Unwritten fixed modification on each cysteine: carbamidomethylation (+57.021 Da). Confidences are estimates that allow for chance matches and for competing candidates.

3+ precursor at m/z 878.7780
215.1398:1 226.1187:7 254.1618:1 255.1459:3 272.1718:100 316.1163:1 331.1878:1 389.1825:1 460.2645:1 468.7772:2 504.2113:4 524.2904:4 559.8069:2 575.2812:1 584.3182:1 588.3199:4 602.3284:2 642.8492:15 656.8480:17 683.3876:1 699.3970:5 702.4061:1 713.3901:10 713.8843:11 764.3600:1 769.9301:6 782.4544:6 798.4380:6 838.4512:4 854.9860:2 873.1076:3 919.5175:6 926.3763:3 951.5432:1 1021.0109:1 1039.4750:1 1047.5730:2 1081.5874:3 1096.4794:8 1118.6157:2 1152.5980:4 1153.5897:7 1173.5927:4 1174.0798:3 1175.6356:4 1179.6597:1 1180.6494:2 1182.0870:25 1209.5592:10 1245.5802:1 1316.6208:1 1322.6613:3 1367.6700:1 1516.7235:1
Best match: RAQVEVVHQAGHLLGLSYCEDPR
Confidence: confident, 99%
Mass error: -0.4 ppm
Explained intensity: 72%
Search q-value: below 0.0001
Residues the ladder does not order: R1-E5, S17-D21, P22-R23
Fragment matches:
272.1718  y2
926.3763  y7
1096.4794  y9
1209.5592  y10
1322.6613  y11
1516.7235  y13
584.3182  b5
683.3876  b6
782.4544  b7
919.5175  b8
460.2645  b8++
1047.5730  b9
524.2904  b9++
1118.6157  b10
559.8069  b10++
1175.6356  b11
588.3199  b11++
656.8480  b12++
713.3901  b13++
769.9301  b14++
798.4380  b15++
854.9860  b16++
1182.0870  b21++
254.1618  y2-H2O
255.1459  y2-NH3
873.1076  precursor-NH3+++

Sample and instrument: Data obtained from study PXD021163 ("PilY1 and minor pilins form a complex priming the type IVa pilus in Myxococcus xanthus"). This one is from Myxococcus xanthus DK 1622. The sample: strain: DK1622 derivative. The proteins had been digested by trypsin. The spectra were recorded on Q Exactive.